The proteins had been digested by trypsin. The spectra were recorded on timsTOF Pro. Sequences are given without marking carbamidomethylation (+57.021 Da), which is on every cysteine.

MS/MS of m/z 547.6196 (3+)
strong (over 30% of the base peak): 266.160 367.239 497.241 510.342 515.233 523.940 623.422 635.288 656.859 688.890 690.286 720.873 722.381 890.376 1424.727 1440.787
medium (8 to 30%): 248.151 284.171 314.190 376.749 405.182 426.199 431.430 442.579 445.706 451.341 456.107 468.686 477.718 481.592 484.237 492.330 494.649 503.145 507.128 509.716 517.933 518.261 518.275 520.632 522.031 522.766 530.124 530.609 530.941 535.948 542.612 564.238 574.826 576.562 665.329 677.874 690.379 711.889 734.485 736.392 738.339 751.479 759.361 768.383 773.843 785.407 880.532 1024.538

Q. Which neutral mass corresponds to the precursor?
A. M = (m/z − 1.00728) × 3 = 1639.837 Da.

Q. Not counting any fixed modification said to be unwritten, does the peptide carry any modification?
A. Yes, the following: oxidation on M4.

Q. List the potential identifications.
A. AEQM[Oxidation]REEQLLLHK, 99%

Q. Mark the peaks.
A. 266.16 y2-H2O, 284.17 y2, 492.33 y4-H2O, 509.72 b8 2+, 510.34 y4, 523.94 y12 3+, 574.83 y9-NH3 2+, 623.42 y5, 656.86 y10 2+, 688.89 y11-CH4SO 2+, 711.89 y11-H2O 2+, 720.87 y11 2+, 751.48 y6, 785.41 y12 2+, 880.53 y7, 890.38 b7, 1440.79 y11